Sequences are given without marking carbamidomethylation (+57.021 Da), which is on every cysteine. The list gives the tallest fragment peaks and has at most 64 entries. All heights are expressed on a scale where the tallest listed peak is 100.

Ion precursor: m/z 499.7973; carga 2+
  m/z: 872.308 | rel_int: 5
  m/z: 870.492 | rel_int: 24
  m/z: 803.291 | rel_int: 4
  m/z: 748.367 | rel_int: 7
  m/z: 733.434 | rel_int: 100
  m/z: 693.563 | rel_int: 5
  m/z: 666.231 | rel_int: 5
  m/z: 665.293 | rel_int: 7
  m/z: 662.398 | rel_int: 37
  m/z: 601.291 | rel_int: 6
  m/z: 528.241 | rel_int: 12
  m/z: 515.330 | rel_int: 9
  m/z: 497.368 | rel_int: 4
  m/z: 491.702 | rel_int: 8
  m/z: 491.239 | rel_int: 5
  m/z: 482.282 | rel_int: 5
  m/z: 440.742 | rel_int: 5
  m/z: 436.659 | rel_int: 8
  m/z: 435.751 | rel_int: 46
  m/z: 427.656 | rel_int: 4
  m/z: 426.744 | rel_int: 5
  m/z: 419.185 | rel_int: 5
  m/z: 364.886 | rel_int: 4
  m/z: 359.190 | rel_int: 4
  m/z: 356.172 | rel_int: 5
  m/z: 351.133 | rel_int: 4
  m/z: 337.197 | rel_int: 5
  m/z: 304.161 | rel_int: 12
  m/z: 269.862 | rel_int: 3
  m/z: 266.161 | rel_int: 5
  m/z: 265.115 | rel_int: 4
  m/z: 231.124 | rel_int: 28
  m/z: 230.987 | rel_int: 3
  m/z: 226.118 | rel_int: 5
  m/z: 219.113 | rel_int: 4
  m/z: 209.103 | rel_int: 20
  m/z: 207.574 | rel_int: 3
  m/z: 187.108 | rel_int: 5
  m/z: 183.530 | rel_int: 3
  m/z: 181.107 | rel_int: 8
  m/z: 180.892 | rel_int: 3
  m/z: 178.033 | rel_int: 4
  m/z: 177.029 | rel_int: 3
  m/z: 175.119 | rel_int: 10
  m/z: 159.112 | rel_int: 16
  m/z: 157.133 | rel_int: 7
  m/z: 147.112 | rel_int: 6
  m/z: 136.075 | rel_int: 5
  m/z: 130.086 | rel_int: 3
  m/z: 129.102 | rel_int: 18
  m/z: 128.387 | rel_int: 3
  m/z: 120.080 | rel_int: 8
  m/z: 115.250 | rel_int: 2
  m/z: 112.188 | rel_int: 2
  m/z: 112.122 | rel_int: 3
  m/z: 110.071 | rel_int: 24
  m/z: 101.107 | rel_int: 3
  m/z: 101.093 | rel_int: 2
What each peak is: a(1) at 101.107; imm(H) at 110.071; imm(F) at 120.080; y(1) at 175.119; internal HA-CO at 181.107; internal HA at 209.103; internal AF at 219.113; b(2) at 266.161; b(3) at 337.197; internal HAF at 356.172; y(7)++ at 435.751; y(4) at 515.330; y(5) at 662.398; y(6) at 733.434; y(7) at 870.492
Plausible peptides:
1. KHAFLLNR - firm
Modifications: none
Mass error: -2.1 ppm
Share of listed intensity explained: 55%
Bond coverage: 5 of 7
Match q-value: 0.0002

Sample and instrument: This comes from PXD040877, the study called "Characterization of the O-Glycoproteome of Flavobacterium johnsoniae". Biological source: Flavobacterium johnsoniae UW101. Sample conditions: strain: UW101; extract: SDS-PAGE gel bands, trypsin digest. Protease: trypsin. Mass spectrometer used: Orbitrap Fusion Lumos.